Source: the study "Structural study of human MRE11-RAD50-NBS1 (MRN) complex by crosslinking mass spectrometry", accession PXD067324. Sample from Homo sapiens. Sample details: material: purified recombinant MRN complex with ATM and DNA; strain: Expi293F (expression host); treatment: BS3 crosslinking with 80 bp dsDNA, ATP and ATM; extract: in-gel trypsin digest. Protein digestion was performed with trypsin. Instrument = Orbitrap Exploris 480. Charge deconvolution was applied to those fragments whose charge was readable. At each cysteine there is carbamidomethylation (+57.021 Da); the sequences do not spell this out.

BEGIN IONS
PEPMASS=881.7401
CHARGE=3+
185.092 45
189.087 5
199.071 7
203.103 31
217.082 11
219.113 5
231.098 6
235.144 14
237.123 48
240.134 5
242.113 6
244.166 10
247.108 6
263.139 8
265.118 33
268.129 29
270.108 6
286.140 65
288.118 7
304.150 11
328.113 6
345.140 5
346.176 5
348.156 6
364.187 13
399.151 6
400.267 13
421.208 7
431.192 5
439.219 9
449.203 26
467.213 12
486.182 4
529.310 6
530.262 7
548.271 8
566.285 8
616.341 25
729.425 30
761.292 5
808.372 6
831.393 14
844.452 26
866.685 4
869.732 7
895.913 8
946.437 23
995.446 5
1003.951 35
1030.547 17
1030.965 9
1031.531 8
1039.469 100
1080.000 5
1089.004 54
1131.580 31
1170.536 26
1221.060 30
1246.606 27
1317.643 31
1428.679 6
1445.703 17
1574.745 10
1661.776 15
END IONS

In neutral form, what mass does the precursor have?
Applying (m/z − 1.00728) × 3 yields 2642.198 Da.

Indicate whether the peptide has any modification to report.
No reportable modification.

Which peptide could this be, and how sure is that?
TTTYVADTESEQADTWDLSERPK
How sure: near certain

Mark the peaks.
185.092 b(2)-H2O, 189.087 int. DT-CO, 199.071 int. DT-H2O, 203.103 b(2), 217.082 int. DT, 231.098 int. TE, 235.144 int. YV-CO, 237.123 int. TY-CO, 244.166 y(2), 247.108 int. TY-H2O, 263.139 int. YV, 265.118 int. TY, 270.108 int. ADT-H2O, 286.140 b(3)-H2O, 288.118 int. ADT, 304.150 b(3), 345.140 int. SEQ, 346.176 int. TYV-H2O, 364.187 int. TYV, 400.267 y(3), 439.219 a(4), 449.203 b(4)-H2O, 467.213 b(4), 529.310 y(4), 548.271 b(5)-H2O, 566.285 b(5), 616.341 y(5), 729.425 y(6), 831.393 y(14)^2, 844.452 y(7), 895.913 y(15)^2, 946.437 y(16)^2, 995.446 y(17)-NH3^2, 1003.951 y(17)^2, 1030.965 y(18)-NH3^2, 1039.469 y(18)^2, 1080.000 y(19)-H2O^2, 1089.004 y(19)^2, 1131.580 y(9), 1170.536 y(20)^2, 1221.060 y(21)^2, 1246.606 y(10), 1317.643 y(11), 1428.679 y(12)-NH3, 1445.703 y(12), 1574.745 y(13), 1661.776 y(14)

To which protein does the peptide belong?
Nibrin (NBN, O60934), residues 360 to 382.

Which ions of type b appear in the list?
b2, b3, b4 and b5.

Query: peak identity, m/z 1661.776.
The ion y(14) gives the peak at m/z 1661.776; it corresponds to the last 14 residues (SEQADTWDLSERPK), charge 1+.

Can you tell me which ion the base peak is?
What appears at m/z 1039.469 is y(18)^2, namely the last 18 residues (ADTESEQADTWDLSERPK), charge 2+.